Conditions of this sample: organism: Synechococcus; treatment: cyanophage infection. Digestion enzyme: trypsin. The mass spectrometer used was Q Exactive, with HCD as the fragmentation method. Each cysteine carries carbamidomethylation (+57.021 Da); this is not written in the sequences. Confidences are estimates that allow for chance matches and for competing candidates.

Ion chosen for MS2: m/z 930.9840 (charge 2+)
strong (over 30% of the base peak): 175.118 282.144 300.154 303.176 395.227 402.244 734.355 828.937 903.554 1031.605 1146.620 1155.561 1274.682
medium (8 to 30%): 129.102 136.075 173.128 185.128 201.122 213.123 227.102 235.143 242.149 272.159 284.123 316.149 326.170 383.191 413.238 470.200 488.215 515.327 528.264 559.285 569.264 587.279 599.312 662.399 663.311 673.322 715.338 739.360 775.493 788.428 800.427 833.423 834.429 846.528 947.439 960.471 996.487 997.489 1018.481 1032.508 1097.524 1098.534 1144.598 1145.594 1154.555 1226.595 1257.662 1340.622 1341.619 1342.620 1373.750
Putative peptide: GFGPEVQDQGALFLVQR (prob. 0.99)
Modified residues: none
Calculated monoisotopic mass: 1859.9530 Da
Explained intensity: 48%
Backbone bonds with an ion: 13 of 16
Precursor neutral mass: 1859.953 Da
Annotated peaks: 1274.682 y11, 1146.620 y10, 175.118 y1, 1031.605 y9, 303.176 y2, 402.244 y3, 828.937 y15++, 800.427 y14++, 1373.750 y12, 515.327 y4, 662.399 y5, 284.123 GPE internal, 587.279 b6, 569.264 b6-H2O, 559.285 a6, 775.493 y6, 1257.662 y11-NH3, 227.102 PE internal, 470.200 b5-H2O, 326.170 PEV internal, 185.128 AL internal, 846.528 y7, 383.191 GPEV internal, 488.215 b5, 715.338 b7, 242.149 GAL internal